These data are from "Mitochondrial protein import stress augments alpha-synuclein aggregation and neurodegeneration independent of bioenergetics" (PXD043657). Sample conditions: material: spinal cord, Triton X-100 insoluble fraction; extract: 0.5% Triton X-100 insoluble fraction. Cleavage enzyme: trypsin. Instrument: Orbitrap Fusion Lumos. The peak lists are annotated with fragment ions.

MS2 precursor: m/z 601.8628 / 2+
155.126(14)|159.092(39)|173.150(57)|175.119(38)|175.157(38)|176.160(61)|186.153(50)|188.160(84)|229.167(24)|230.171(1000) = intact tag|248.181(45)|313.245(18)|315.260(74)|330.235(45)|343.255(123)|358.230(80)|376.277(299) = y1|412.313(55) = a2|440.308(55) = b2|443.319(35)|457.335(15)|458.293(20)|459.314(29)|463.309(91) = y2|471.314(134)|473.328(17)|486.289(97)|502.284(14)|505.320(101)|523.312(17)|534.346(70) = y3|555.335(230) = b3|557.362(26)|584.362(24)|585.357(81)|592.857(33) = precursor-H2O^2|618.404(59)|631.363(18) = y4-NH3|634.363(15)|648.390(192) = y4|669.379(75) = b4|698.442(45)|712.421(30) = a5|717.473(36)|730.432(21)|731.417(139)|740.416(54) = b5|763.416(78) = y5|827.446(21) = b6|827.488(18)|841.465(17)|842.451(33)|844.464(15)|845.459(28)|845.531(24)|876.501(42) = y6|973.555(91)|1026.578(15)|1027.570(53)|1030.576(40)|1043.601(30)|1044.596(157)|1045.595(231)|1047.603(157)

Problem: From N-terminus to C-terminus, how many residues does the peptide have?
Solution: The peptide has 7 residues.

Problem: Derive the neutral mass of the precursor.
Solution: Evaluating 2 × (m/z − 1.00728) gives 1201.711 Da.

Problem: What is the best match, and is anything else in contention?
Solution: [+229.1629]-PLDNASK[+229.1629]
Reliability: 0.99

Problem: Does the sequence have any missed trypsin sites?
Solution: The peptide contains none.